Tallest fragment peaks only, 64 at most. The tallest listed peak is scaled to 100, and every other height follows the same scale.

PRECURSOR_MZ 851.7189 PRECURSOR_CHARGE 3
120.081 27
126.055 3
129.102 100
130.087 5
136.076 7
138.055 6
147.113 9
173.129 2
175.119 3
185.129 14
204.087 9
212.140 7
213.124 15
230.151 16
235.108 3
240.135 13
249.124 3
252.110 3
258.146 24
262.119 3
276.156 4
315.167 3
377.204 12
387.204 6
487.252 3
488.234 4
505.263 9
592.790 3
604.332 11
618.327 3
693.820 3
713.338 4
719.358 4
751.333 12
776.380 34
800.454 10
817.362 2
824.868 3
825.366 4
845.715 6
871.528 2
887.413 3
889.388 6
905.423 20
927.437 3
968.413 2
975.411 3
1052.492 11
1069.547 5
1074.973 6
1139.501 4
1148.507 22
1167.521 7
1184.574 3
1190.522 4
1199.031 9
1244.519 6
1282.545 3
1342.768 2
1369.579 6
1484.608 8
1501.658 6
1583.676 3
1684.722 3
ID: [Carbamidomethyl]-VTFNVNHTVDSDDFEGDVQTEK
Chance of being right: 0.60
Precursor neutral mass: 2552.135 Da
Fragment ions: 129.102 -> a1, 776.380 -> y7, 120.081 -> imm(F), 258.146 -> b2, 1148.507 -> y20 2+, 905.423 -> y8, 230.151 -> a2, 240.135 -> b2-H2O, 377.204 -> y3, 751.333 -> b13 2+, 1052.492 -> y9, 604.332 -> y5, 1199.031 -> y21 2+, 147.113 -> y1, 505.263 -> y4, 1484.608 -> y13, 1167.521 -> y10, 845.715 -> precursor-H2O 3+, 889.388 -> b15 2+, 1074.973 -> y19 2+, 1501.658 -> b13, 387.204 -> b3-H2O, 1369.579 -> y12, 130.087 -> y1-NH3, 1069.547 -> b9, 1139.501 -> b20 2+, 719.358 -> y6, 276.156 -> y2, 825.366 -> b14 2+ iso1, 488.234 -> y4-NH3, 1190.522 -> y21-NH3 2+, 824.868 -> b14 2+, 1184.574 -> b10, 1583.676 -> y14, 487.252 -> y4-H2O, 1282.545 -> y11, 887.413 -> y8-H2O, 592.790 -> b10 2+, 1684.722 -> y15, 693.820 -> b12 2+, 975.411 -> b17 2+, 262.119 -> int. FN, 252.110 -> int. NH, 618.327 -> b5, 249.124 -> int. TF, 968.413 -> y17 2+

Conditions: The specimen is from Bombyx mori. Digestion: trypsin. Run on Q Exactive HF, fragmented with HCD.